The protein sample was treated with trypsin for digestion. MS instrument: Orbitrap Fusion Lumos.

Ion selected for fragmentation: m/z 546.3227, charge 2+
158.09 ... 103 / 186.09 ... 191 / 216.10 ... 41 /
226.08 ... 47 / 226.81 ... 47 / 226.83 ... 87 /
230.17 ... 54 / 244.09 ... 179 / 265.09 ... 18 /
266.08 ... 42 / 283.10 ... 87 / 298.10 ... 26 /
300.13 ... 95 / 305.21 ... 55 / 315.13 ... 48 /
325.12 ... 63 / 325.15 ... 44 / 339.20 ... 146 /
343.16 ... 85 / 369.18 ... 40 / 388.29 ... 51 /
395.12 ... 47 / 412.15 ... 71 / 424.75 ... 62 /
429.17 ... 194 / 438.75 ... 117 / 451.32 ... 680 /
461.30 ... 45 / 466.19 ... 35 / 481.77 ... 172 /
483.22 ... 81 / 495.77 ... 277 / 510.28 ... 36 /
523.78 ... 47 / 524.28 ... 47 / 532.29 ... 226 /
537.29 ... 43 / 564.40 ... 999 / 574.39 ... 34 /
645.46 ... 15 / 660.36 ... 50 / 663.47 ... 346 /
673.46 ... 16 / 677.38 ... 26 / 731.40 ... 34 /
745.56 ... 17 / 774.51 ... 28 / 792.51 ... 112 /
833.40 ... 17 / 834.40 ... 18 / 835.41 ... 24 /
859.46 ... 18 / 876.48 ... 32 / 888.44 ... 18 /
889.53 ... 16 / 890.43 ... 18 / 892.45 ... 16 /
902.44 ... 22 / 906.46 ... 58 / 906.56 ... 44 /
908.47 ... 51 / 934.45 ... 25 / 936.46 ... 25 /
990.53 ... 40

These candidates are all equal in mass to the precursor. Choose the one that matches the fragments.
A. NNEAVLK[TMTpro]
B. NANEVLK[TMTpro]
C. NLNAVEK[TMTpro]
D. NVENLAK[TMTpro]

It's B: NANEVLK[TMTpro].

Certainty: 98%
Labelled peaks: 564.40 y2; 451.32 y1; 663.47 y3; 429.17 b4; 186.09 b2; 244.09 int. NE; 792.51 y4; 158.09 a2; 300.13 b3; 283.10 b3-NH3; 343.16 int. NEV; 412.15 b4-NH3; 305.21 intact tag; 315.13 int. ANE; 226.08 int. NE-H2O; 325.15 int. NEV-H2O; 906.56 y5; 216.10 int. NE-CO; 774.51 y4-H2O; 889.53 y5-NH3; 645.46 y3-H2O